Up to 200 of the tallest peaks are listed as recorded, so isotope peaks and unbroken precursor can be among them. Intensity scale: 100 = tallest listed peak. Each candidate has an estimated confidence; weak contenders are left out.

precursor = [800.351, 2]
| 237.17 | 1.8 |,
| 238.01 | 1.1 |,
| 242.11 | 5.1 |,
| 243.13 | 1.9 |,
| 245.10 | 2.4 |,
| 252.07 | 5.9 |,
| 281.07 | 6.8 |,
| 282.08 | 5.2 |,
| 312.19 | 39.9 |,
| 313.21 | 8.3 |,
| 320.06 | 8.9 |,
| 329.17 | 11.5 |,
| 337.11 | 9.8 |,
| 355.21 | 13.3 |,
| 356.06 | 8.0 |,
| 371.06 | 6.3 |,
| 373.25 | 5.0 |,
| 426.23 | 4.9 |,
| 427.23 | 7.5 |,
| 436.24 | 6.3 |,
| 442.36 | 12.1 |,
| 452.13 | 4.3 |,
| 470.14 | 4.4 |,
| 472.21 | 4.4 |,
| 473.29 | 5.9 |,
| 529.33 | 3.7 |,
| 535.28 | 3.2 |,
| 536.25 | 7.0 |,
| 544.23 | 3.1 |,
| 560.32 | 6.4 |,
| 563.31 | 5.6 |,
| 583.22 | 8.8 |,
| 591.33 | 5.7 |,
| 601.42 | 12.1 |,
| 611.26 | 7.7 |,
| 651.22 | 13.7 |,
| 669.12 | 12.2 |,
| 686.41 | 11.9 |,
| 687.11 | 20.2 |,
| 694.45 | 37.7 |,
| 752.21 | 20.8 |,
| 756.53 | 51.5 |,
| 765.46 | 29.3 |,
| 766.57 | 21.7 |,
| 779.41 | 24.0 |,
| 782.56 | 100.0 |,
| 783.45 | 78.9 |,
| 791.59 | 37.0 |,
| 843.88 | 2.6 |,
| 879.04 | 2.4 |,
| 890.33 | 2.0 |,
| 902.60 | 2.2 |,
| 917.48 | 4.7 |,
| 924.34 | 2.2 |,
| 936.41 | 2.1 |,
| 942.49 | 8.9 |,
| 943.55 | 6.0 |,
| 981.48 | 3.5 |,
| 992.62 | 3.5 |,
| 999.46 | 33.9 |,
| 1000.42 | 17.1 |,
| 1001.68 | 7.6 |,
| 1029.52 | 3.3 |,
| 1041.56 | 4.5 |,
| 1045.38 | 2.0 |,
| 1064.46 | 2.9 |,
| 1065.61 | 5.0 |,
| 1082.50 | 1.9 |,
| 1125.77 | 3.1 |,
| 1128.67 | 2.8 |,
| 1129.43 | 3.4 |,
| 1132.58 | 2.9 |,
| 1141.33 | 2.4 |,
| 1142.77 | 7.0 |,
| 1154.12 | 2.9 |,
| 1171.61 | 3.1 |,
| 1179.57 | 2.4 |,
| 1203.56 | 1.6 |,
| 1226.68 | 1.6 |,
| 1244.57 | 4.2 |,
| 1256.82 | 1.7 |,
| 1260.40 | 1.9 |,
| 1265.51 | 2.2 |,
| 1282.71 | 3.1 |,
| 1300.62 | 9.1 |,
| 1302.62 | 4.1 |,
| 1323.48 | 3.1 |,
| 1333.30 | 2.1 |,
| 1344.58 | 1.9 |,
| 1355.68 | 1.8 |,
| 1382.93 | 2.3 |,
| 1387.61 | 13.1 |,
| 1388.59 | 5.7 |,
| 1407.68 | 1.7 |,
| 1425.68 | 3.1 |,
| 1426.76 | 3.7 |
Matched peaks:
a4: 329.17
b5: 472.21
y4: 536.25
b6-H2O: 583.22
b6: 601.42
y11++: 651.22
y12++: 694.45
y6: 779.41
prec-H2O++: 791.59
b9-H2O: 917.48
y7: 942.49
y7 M+1: 943.55
y8-H2O: 981.48
y8: 999.46
y8 M+1: 1000.42
b10: 1064.46
y9: 1128.67
b11: 1179.57
y11: 1300.62
y12: 1387.61
y12 M+1: 1388.59
b13-H2O: 1407.68
b13: 1425.68
First choice: VLSGDEGYNEDM[Oxidation]VR
Conf.: confident, 99%
PTMs: oxidation on M12; Elemental formula: C65H102N18O27S; Calculated monoisotopic mass: 1598.6883 Da; Bond coverage: 9 of 13; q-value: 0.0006; Organism: Saccharomyces cerevisiae; Observed mass: 1598.687 Da; Order not fixed by the main ion series: V1-L2, G4-D5, N9-E10, M12-V13

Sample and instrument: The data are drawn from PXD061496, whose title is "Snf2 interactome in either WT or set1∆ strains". The sample derives from Saccharomyces cerevisiae. The study asks whether the histone H3K4 methyltransferase complex SET1C/COMPASS interacts with and methylates the SWI/SNF remodeler subunit Snf2 in vivo. GFP-tagged Snf2 was affinity-purified with GFP nanobodies from wild-type and set1 deletion yeast strains (three biological replicates each, plus untagged controls), and co-purifying proteins and modifications were identified by LC-MS/MS. Enzyme used for proteolysis: trypsin. Data acquired on Orbitrap Fusion. Fragment masses are of low resolution, good to about 0.5 m/z.